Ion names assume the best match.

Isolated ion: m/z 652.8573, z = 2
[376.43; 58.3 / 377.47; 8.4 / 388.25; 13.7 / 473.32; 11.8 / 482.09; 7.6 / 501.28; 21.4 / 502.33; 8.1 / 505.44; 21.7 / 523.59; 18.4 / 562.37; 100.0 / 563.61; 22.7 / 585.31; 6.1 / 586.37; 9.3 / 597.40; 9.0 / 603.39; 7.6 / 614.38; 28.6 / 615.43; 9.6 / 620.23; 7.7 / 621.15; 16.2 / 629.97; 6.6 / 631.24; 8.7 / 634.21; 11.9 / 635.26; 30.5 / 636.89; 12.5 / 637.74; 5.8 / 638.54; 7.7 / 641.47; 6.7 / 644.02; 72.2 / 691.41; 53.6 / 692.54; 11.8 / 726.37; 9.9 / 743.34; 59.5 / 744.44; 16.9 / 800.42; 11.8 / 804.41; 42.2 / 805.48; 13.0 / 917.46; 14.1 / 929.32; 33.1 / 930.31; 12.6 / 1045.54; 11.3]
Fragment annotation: y1+ = 376.43 | y1+ M+1 = 377.47 | b3+ = 388.25 | a4+ = 473.32 | b4+ = 501.28 | b4+ M+1 = 502.33 | y2+ = 505.44 | y7++ = 523.59 | y3+ = 562.37 | a5+ = 586.37 | b5-NH3+ = 597.40 | y8++ = 603.39 | b5+ = 614.38 | b5+ M+1 = 615.43 | p-H2O++ = 644.02 | y4+ = 691.41 | y4+ M+1 = 692.54 | b6-NH3+ = 726.37 | b6+ = 743.34 | b6+ M+1 = 744.44 | b7+ = 800.42 | y5+ = 804.41 | y5+ M+1 = 805.48 | y6+ = 917.46 | b8+ = 929.32 | b8+ M+1 = 930.31 | y7+ = 1045.54
Call: VC(cam)QILEGEK(tmt) 0.99
Chemical formula: C53[13C]4H98N13[15N]O18S | Mass error: -0.6 ppm | Matched intensity: 82% | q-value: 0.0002 | From protein: Insulin receptor (Insr, P15208) | Location: 338-346

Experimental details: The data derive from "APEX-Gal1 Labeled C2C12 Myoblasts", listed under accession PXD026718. Sample: Mus musculus. Conditions of this sample: strain: C2C12; material: myoblast cells; treatment: APEX-galectin-1 proximity labeling; extract: streptavidin enrichment of biotinylated proteins. Digestion enzyme: trypsin. For these measurements the instrument was Orbitrap Fusion and fragmentation was done by CID. Fragment tolerance: 0.5 m/z.